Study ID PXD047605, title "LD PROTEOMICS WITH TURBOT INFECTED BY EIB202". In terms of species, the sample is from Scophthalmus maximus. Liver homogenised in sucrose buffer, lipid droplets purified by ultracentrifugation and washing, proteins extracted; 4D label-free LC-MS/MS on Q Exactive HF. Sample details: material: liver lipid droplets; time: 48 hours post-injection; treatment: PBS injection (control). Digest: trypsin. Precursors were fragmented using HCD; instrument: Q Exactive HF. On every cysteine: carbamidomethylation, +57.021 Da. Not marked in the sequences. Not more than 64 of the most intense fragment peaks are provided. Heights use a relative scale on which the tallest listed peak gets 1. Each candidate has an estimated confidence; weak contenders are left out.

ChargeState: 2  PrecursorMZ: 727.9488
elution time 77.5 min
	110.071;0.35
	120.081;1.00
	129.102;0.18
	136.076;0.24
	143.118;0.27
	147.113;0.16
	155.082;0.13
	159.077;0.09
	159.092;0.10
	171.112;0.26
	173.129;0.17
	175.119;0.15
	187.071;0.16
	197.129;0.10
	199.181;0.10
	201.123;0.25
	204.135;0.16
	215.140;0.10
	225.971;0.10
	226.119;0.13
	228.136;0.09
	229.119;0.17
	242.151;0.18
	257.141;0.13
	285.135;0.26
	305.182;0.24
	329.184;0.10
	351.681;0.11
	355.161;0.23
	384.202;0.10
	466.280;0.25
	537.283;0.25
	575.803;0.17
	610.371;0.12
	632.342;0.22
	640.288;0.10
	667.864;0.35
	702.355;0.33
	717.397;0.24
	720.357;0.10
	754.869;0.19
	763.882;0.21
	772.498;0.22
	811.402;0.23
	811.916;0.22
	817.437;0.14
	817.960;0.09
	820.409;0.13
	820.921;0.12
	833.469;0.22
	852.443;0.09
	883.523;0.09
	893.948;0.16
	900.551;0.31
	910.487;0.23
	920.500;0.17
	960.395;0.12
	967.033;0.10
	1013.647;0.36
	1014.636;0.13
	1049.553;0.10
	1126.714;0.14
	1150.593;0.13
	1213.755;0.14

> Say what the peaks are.
y9 = 1013.647, y8 = 900.551, a2 = 143.118, b2 = 171.112, y3 = 305.182, y7 = 772.498, y1-H2O = 129.102, b3 = 242.151, y1 = 147.113, y2 = 204.135, y11 = 1213.755, y10 = 1126.714, b4 = 329.184, y8-NH3 = 883.523

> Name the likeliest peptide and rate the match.
GLASLLQLQLITGK (firm, 99%)

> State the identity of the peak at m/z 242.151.
m/z: 242.151 | Ion: b3 | Description: the first 3 residues (GLA), charge 1+

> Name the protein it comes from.
Vitellogenin domain-containing protein (mttp, A0A8D3DLY7), residues 219 to 232; number of other genes with the same peptide: 1.

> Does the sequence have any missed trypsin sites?
None.

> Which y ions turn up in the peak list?
y1, y2, y3, y7, y8, y9, y10 and y11.